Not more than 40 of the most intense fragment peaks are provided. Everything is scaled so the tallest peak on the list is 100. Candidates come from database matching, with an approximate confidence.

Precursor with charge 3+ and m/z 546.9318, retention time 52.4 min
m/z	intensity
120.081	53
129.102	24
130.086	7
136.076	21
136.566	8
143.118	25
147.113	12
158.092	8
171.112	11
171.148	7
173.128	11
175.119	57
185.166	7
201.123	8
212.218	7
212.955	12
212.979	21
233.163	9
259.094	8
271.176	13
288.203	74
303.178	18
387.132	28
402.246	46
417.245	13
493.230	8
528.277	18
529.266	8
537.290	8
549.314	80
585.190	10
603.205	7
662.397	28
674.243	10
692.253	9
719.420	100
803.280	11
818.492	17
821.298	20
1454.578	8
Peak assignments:
* 120.081 = imm. F
* 143.118 = internal-GL-CO
* 158.092 = y1-NH3
* 171.112 = internal-GL
* 175.119 = y1
* 303.178 = y2
* 387.132 = b3-H2O
* 402.246 = y3
* 549.314 = y4
* 603.205 = b5-H2O
* 662.397 = y5
* 674.243 = b6-H2O
* 692.253 = b6
* 719.420 = y6
* 803.280 = b7-H2O
* 818.492 = y7
* 821.298 = b7
Candidates:
1) EQM[+15.9949]SEAEVGLFVQR [99%]
Mods: oxidation on M3
Chemical formula: C69H111N19O25S
Calculated monoisotopic mass: 1637.7719 Da
Precursor mass error: +1.0 ppm
Share of listed intensity explained: 62%
Organism: Bos taurus
Neutral mass: 1637.774 Da

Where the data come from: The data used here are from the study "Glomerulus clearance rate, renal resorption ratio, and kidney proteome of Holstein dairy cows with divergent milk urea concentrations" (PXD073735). The sample analysed here came from Bos taurus. Conditions of this sample: strain: German Holstein; material: kidney cortex and medulla; medium: total mixed ration, 15% crude protein. Peptides were produced with trypsin as the protease. The mass spectrometer used for acquisition was Q Exactive HF.